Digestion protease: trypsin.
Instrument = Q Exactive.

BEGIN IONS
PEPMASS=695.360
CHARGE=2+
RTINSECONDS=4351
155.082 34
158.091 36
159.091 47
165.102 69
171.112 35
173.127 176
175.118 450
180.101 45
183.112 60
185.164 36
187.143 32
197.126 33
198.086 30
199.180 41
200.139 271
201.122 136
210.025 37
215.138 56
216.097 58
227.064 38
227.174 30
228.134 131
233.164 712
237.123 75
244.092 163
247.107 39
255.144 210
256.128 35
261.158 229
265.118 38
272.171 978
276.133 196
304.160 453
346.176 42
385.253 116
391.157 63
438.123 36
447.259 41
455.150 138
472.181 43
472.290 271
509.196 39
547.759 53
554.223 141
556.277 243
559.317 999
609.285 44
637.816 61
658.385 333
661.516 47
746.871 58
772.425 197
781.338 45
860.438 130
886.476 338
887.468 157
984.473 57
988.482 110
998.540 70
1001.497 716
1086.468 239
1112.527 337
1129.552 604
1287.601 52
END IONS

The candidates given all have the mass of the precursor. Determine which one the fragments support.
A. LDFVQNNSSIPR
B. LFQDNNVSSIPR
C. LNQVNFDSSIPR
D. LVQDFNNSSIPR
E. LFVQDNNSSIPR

It's B: LFQDNNVSSIPR. b and y ions with a match: 5 for A, 11 for B, 6 for C, 5 for D and 7 for E.

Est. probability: 99%
Labelled peaks:
175.12  y1
272.17  y2
385.25  y3
472.29  y4
559.32  y5
658.39  y6
772.43  y7
886.48  y8
1001.50  y9
1129.55  y10
261.16  b2
158.09  y1-NH3
255.14  y2-NH3
984.47  y9-NH3
1112.53  y10-NH3
556.28  y10-H2O(2+)
233.16  a2
173.13  internal SI-CO
183.11  internal SI-H2O
201.12  internal SI
216.10  internal QD-CO
244.09  internal QD
276.13  internal FQ
391.16  internal FQD